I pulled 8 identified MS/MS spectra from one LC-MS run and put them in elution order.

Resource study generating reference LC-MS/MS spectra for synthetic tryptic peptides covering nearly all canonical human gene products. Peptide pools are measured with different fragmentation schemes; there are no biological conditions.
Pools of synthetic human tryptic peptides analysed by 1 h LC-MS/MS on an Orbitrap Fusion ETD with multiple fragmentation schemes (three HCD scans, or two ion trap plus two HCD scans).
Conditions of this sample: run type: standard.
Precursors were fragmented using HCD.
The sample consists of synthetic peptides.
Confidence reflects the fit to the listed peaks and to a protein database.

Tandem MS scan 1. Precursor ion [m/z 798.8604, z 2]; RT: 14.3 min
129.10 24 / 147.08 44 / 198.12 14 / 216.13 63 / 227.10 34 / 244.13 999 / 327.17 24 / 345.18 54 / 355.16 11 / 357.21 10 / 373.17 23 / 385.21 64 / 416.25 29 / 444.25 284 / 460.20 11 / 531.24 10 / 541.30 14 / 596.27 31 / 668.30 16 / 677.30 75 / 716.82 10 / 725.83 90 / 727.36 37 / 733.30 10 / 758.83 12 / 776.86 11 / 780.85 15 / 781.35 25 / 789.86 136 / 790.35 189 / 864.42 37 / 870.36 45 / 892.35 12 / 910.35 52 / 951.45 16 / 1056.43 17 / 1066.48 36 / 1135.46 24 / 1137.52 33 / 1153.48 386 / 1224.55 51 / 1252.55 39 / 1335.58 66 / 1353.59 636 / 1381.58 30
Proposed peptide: SKEVPGEHSDASEPQ - 0.99
Explained peaks: [(147.08, "y1+"), (198.12, "b2-H2O+"), (216.13, "b2+"), (227.10, "y2-NH3+"), (244.13, "y2+"), (327.17, "b3-H2O+"), (345.18, "b3+"), (355.16, "y3-H2O+"), (357.21, "int. KEV"), (373.17, "y3+"), (416.25, "a4+"), (444.25, "b4+"), (460.20, "y4+"), (531.24, "y5+"), (541.30, "b5+"), (668.30, "b13-H2O++"), (677.30, "b13++"), (716.82, "b14-H2O++"), (725.83, "b14++"), (727.36, "b7+"), (733.30, "y7+"), (789.86, "prec-H2O++"), (790.35, "prec-NH3++"), (864.42, "b8+"), (870.36, "y8+"), (951.45, "b9+"), (1056.43, "y10+"), (1066.48, "b10+"), (1135.46, "y11-H2O+"), (1137.52, "b11+"), (1153.48, "y11+"), (1224.55, "b12+"), (1252.55, "y12+"), (1335.58, "b13-H2O+"), (1353.59, "b13+"), (1381.58, "y13+")]

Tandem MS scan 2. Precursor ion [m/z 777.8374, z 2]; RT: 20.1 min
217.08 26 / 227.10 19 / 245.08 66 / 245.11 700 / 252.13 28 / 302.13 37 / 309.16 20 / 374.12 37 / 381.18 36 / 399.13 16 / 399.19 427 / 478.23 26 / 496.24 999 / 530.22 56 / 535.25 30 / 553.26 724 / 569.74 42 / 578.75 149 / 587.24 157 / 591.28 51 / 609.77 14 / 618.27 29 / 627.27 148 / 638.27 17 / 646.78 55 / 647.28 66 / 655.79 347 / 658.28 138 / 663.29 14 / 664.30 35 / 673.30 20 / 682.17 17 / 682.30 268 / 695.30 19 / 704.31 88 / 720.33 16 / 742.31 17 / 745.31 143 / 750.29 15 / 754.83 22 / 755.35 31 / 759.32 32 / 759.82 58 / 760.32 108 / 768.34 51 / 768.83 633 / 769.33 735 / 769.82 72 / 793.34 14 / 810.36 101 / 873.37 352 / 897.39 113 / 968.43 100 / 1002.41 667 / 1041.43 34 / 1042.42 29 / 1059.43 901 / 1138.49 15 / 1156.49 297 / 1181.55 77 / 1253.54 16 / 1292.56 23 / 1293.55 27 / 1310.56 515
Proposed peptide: DEEGRASQEGPPGPE - 0.99
Explained peaks: [(217.08, "a2+"), (227.10, "y2-H2O+"), (245.08, "b2+"), (245.11, "y2+"), (252.13, "int. GPP"), (302.13, "y3+"), (309.16, "int. GPPG"), (374.12, "b3+"), (381.18, "y4-H2O+"), (399.19, "y4+"), (478.23, "y5-H2O+"), (496.24, "y5+"), (530.22, "b10++"), (535.25, "y6-H2O+"), (553.26, "y6+"), (569.74, "b11-H2O++"), (578.75, "b11++"), (587.24, "b5+"), (591.28, "y12++"), (618.27, "b12-H2O++"), (627.27, "b12++"), (646.78, "b13-H2O++"), (647.28, "b13-H2O++ M+1"), (655.79, "b13++"), (658.28, "b6+"), (664.30, "y7-H2O+"), (682.30, "y7+"), (695.30, "b14-H2O++"), (704.31, "b14++"), (720.33, "y14++"), (745.31, "b7+"), (768.83, "prec-H2O++"), (769.33, "prec-H2O++ M+1"), (793.34, "y8-NH3+"), (810.36, "y8+"), (873.37, "b8+"), (897.39, "y9+"), (968.43, "y10+"), (1002.41, "b9+"), (1041.43, "b10-H2O+"), (1042.42, "b10-NH3+"), (1059.43, "b10+"), (1156.49, "b11+"), (1181.55, "y12+"), (1253.54, "b12+"), (1292.56, "b13-H2O+"), (1293.55, "b13-H2O+ M+1"), (1310.56, "b13+")]

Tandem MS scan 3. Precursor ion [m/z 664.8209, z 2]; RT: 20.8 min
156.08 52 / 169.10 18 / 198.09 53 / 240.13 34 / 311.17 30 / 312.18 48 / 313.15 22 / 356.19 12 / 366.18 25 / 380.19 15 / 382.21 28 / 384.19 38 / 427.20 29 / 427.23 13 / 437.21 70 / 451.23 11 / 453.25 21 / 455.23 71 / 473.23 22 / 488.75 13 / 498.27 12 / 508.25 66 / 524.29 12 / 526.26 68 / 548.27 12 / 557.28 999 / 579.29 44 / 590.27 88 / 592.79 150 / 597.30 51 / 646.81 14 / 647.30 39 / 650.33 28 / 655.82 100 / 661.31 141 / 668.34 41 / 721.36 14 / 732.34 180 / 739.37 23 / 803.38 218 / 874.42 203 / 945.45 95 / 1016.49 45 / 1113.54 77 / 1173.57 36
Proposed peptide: GSAPAAAAAAYDRH - 0.99
Explained peaks: [(156.08, "y1+"), (169.10, "int. AP"), (198.09, "b3-H2O+"), (240.13, "int. APA"), (311.17, "int. APAA"), (312.18, "y2+"), (313.15, "b4+"), (356.19, "a5+"), (366.18, "b5-H2O+"), (382.21, "int. PAAAA"), (384.19, "b5+"), (427.20, "y3+"), (427.23, "a6+"), (437.21, "b6-H2O+"), (453.25, "int. PAAAAA"), (455.23, "b6+"), (473.23, "y9++"), (498.27, "a7+"), (508.25, "b7-H2O+"), (526.26, "b7+"), (548.27, "y11-H2O++"), (557.28, "y11++"), (579.29, "b8-H2O+"), (590.27, "y4+"), (592.79, "y12++"), (597.30, "b8+"), (650.33, "b9-H2O+"), (655.82, "prec-H2O++"), (661.31, "y5+"), (668.34, "b9+"), (721.36, "b10-H2O+"), (732.34, "y6+"), (739.37, "b10+"), (803.38, "y7+"), (874.42, "y8+"), (945.45, "y9+"), (1016.49, "y10+"), (1113.54, "y11+"), (1173.57, "b13+")]

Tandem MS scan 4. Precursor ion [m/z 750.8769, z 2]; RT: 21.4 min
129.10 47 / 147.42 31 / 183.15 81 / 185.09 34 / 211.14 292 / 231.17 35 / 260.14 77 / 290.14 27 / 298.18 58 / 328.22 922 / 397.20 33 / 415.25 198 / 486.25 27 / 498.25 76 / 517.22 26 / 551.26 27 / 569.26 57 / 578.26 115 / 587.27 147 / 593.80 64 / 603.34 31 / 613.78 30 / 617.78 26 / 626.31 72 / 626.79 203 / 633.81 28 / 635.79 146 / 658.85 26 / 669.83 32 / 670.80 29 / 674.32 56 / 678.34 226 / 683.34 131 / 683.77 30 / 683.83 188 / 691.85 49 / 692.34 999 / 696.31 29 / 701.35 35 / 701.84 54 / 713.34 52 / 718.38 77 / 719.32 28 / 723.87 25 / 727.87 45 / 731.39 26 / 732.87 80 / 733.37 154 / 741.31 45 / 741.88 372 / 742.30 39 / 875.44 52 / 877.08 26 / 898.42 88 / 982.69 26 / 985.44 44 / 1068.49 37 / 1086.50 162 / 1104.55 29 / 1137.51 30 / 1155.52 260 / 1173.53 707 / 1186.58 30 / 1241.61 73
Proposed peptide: MKHTQSGQSTSPLV - 0.99
Explained peaks: [(183.15, "int. PL-CO"), (185.09, "int. SP"), (211.14, "int. PL"), (231.17, "y2+"), (260.14, "b2+"), (298.18, "int. SPL"), (328.22, "y3+"), (397.20, "b3+"), (415.25, "y4+"), (498.25, "b4+"), (578.26, "b11-H2O++"), (587.27, "b11++"), (603.34, "y6+"), (626.31, "b5+"), (626.79, "b12-H2O++"), (635.79, "b12++"), (683.34, "b13-H2O++"), (683.83, "b13-H2O++ M+1"), (692.34, "b13++"), (713.34, "b6+"), (731.39, "y7+"), (741.88, "prec-H2O++"), (875.44, "y9+"), (898.42, "b8+"), (985.44, "b9+"), (1068.49, "b10-H2O+"), (1086.50, "b10+"), (1104.55, "y11+"), (1155.52, "b11-H2O+"), (1173.53, "b11+"), (1241.61, "y12+")]

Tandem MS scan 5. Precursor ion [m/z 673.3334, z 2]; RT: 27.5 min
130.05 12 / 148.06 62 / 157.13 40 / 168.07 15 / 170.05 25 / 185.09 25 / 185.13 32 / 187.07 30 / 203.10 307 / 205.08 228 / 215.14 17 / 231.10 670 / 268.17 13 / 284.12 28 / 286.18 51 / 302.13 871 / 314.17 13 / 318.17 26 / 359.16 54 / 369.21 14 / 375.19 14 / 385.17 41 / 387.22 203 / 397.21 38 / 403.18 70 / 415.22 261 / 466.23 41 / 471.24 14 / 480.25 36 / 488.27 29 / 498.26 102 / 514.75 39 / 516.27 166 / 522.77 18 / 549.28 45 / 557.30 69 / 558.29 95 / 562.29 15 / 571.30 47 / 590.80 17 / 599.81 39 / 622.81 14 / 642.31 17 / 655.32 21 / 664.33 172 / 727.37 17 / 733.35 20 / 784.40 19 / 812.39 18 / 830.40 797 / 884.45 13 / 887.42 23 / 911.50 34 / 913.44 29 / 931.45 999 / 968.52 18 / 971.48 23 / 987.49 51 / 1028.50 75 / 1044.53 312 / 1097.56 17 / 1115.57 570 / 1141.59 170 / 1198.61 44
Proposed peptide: TEAITPRDSGLGE - 0.99
Explained peaks: [(130.05, "y1-H2O+"), (148.06, "y1+"), (157.13, "int. AI-CO"), (185.13, "int. AI"), (187.07, "y2-H2O+"), (203.10, "a2+"), (205.08, "y2+"), (215.14, "int. IT"), (231.10, "b2+"), (268.17, "int. AIT-H2O"), (284.12, "b3-H2O+"), (286.18, "int. AIT"), (302.13, "b3+"), (314.17, "int. EAI"), (318.17, "y3+"), (375.19, "y4+"), (387.22, "a4+"), (397.21, "b4-H2O+"), (415.22, "b4+"), (466.23, "y9++"), (488.27, "a5+"), (498.26, "b5-H2O+"), (514.75, "b10++"), (516.27, "b5+"), (522.77, "y10++"), (549.28, "y11-H2O++"), (558.29, "y11++"), (562.29, "b11-H2O++"), (571.30, "b11++"), (590.80, "b12-H2O++"), (599.81, "b12++"), (622.81, "y12++"), (664.33, "prec-H2O++"), (733.35, "y7+"), (812.39, "y8-H2O+"), (830.40, "y8+"), (884.45, "b8+"), (913.44, "y9-H2O+"), (931.45, "y9+"), (971.48, "b9+"), (1028.50, "b10+"), (1044.53, "y10+"), (1097.56, "y11-H2O+"), (1115.57, "y11+"), (1141.59, "b11+"), (1198.61, "b12+")]

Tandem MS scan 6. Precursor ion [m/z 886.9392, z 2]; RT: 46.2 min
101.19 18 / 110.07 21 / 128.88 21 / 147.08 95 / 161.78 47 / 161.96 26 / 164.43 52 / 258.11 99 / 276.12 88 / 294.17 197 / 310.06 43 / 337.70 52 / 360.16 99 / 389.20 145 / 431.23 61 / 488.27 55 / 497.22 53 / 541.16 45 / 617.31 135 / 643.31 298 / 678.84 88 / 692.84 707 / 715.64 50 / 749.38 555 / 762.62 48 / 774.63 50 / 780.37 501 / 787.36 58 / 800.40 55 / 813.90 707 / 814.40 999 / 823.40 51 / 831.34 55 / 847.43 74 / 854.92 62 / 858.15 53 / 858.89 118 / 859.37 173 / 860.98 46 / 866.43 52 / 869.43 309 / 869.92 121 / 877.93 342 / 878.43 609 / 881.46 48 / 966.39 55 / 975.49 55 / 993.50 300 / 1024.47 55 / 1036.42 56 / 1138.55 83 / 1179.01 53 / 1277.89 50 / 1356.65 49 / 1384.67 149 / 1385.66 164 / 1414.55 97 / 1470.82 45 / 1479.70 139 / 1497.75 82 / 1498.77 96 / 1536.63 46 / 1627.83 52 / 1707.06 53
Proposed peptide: HRHWYPFNFVIEQ - 0.99
Explained peaks: [(110.07, "imm H"), (147.08, "y1+"), (258.11, "y2-H2O+"), (276.12, "y2+"), (294.17, "b2+"), (389.20, "y3+"), (431.23, "b3+"), (488.27, "y4+"), (617.31, "b4+"), (643.31, "b9++"), (692.84, "b10++"), (749.38, "y6+"), (780.37, "b5+"), (813.90, "b12++"), (814.40, "b12++ M+1"), (877.93, "prec-H2O++"), (878.43, "prec-NH3++"), (975.49, "y8-H2O+"), (993.50, "y8+"), (1024.47, "b7+"), (1138.55, "b8+"), (1384.67, "b10+"), (1385.66, "b10+ M+1"), (1479.70, "y11+"), (1497.75, "b11+")]

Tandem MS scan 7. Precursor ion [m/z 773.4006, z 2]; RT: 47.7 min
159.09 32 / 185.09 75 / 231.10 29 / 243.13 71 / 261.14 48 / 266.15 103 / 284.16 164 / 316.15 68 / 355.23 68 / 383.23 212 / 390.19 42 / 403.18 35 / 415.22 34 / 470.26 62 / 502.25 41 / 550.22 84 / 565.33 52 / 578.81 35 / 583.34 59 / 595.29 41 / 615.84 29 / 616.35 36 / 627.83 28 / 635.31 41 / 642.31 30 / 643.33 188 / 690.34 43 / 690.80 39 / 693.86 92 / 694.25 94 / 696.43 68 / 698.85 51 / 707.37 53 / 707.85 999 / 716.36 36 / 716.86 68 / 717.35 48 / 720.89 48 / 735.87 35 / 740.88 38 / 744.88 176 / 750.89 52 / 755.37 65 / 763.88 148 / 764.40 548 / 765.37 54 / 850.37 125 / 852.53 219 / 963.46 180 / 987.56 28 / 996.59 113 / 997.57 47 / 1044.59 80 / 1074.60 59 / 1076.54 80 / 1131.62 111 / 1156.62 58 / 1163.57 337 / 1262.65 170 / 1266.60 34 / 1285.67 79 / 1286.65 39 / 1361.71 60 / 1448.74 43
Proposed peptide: PSVVSLLRGSC(cam)EEL - 0.99
Explained peaks: [(185.09, "b2+"), (243.13, "y2-H2O+"), (261.14, "y2+"), (266.15, "b3-H2O+"), (284.16, "b3+"), (355.23, "a4+"), (383.23, "b4+"), (390.19, "y3+"), (470.26, "b5+"), (550.22, "y4+"), (565.33, "b6-H2O+"), (578.81, "b11++"), (583.34, "b6+"), (643.33, "b12++"), (696.43, "b7+"), (698.85, "b13-H2O++"), (707.85, "b13++"), (716.36, "y13-NH3++"), (764.40, "prec-H2O++"), (850.37, "y7+"), (852.53, "b8+"), (963.46, "y8+"), (996.59, "b10+"), (1076.54, "y9+"), (1156.62, "b11+"), (1163.57, "y10+"), (1262.65, "y11+"), (1285.67, "b12+"), (1361.71, "y12+"), (1448.74, "y13+")]

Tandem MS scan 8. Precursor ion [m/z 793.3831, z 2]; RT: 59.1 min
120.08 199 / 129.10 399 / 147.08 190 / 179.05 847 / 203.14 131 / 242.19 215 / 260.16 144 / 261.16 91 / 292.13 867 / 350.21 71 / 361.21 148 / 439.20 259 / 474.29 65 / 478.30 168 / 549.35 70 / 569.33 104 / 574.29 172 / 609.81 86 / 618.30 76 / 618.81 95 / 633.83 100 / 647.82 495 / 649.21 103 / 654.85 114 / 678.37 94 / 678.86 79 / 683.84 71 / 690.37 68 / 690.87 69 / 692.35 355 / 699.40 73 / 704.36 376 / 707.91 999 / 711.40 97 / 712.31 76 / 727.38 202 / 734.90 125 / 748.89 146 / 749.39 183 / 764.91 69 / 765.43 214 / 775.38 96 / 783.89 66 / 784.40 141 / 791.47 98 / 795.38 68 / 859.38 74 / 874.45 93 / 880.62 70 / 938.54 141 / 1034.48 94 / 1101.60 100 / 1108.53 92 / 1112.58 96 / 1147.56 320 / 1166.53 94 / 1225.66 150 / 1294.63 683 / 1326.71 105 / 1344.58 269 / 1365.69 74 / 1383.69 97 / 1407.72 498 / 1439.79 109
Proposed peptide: KIPEC(cam)VFC(cam)LFLC(cam) - 0.99
Explained peaks: [(120.08, "imm F"), (179.05, "y1+"), (242.19, "b2+"), (261.16, "int. LF"), (292.13, "y2+"), (439.20, "y3+"), (574.29, "b9++"), (647.82, "b10++"), (704.36, "b11++"), (712.31, "y5+"), (727.38, "b6+"), (859.38, "y6+"), (874.45, "b7+"), (1034.48, "b8+"), (1147.56, "b9+"), (1294.63, "b10+"), (1344.58, "y10+"), (1407.72, "b11+")]
Likely co-fragmented peptide: ELNQYFELAKFLA [z=2] - y2+ 203.14, y3+ 350.21, y4+ 478.30, y7+ 791.47, y8+ 938.54, y9+ 1101.60, b9+ 1108.53, b11+ 1383.69